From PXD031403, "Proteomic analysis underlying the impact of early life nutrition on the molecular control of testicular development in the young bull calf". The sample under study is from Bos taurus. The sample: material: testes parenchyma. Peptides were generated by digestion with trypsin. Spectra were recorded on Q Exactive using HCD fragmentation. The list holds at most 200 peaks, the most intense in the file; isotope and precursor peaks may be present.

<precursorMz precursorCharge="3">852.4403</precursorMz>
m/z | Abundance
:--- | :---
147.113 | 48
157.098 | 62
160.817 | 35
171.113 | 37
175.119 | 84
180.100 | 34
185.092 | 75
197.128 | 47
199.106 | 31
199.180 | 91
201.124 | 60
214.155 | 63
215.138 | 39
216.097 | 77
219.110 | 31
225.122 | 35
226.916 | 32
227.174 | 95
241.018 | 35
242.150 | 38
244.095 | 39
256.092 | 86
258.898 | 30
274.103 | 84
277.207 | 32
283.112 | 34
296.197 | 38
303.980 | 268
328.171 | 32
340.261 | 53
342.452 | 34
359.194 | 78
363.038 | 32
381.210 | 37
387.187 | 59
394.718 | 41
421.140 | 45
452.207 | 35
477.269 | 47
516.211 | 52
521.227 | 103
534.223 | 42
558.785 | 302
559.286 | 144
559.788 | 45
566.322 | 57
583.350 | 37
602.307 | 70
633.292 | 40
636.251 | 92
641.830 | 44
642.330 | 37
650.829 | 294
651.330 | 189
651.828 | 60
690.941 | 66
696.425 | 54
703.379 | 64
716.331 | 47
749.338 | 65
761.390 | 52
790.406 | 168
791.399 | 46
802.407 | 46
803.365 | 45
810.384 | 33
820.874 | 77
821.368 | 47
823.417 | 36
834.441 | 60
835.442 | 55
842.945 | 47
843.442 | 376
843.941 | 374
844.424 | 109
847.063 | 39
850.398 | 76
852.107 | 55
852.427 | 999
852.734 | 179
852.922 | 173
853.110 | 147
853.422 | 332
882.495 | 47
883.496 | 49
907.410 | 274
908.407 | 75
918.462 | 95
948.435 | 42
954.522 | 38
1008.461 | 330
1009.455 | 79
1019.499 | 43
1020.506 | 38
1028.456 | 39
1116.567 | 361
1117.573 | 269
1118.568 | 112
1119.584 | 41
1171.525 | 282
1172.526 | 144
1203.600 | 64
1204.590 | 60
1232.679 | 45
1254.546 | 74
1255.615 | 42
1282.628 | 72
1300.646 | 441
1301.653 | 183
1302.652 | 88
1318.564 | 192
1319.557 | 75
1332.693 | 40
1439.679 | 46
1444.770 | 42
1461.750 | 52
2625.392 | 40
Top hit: ILLENLGEASSQPSPTQSTQEAVR - near certain, 99%
Modifications: none
Formula: C107H179N31O41
Monoisotopic mass: 2554.2875 Da
Matched intensity: 33%
Backbone bonds with an ion: 13 of 23
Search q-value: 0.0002
From protein: Vacuolar protein sorting 13 homolog C (VPS13C, E1BPX1)
Order taken from the database: E4-N5, G7-E8, A9-Q12, T19-V23
Peak identities: y1 = 175.119, a2 = 199.180, b2 = 227.174, b3 = 340.261, y7-NH3++ = 387.187, y10++ = 558.785, y10++ isotope = 559.286, y10++ 2nd isotope = 559.788, b5-NH3 = 566.322, b5 = 583.350, y11++ = 602.307, y12-H2O++ = 641.830, y12-H2O++ isotope = 642.330, y12++ = 650.829, y12++ isotope = 651.330, y12++ 2nd isotope = 651.828, b6 = 696.425, y6 = 703.379, y7 = 790.406, b8 = 882.495, b8 isotope = 883.496, y8 = 918.462, y9 = 1019.499, y9 isotope = 1020.506, y10 = 1116.567, y10 isotope = 1117.573, y10 2nd isotope = 1118.568, y11 = 1203.600, y12-H2O = 1282.628, y12 = 1300.646, y12 isotope = 1301.653, y12 2nd isotope = 1302.652
Probable second peptide in the scan: GTDIM[Oxidation]YTGTLDC[Carbamidomethyl]WR, charge 2, m/z 852.87; its peaks: b3 = 274.103, y3 = 521.227, b5 = 534.223, y5 = 749.338, y7 = 907.410, y8 = 1008.461, y9 = 1171.525, y10 = 1318.564